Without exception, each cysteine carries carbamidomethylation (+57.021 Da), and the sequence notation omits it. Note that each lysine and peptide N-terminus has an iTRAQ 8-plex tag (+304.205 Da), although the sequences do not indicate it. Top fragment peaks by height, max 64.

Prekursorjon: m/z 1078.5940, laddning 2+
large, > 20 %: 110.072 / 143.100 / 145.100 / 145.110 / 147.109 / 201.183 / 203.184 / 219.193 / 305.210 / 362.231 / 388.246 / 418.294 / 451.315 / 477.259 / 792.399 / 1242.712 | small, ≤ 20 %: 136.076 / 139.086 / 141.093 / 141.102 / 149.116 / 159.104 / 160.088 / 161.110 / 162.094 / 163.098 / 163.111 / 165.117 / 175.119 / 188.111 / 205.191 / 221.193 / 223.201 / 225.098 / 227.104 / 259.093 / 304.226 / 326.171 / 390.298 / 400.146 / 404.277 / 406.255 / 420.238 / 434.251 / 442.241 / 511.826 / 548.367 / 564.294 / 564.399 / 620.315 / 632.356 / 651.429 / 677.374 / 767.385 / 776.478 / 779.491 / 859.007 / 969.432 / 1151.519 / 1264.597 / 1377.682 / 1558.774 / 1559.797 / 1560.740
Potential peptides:
1. GDSIDQCALIQSIK - 99%
Modifications: only the fixed ones
Chemical formula: C78[13C]14H158N24[15N]2O30S
Calculated monoisotopic mass: 2155.1768 Da
Mass error: -1.6 ppm
Protein match: Collagen alpha-3(VI) chain (COL6A3, P12111)
Measured neutral mass: 2155.173 Da
Stretches of unproven order: Q6-A8
What each peak is: cleaved tag (305.210); b1+ (362.231); y1+ (451.315); b2+ (477.259); b3+ (564.294); y2+ (564.399); y3+ (651.429); b4+ (677.374); y4+ (779.491); b5+ (792.399); b8+ (1151.519); b9+ (1264.597); b10+ (1377.682)

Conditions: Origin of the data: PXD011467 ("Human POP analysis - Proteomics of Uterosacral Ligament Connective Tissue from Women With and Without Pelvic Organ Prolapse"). The sample under study is from Homo sapiens. Experimental condition: material: uterosacral ligament connective tissue. Digest: trypsin. Instrument = Q Exactive.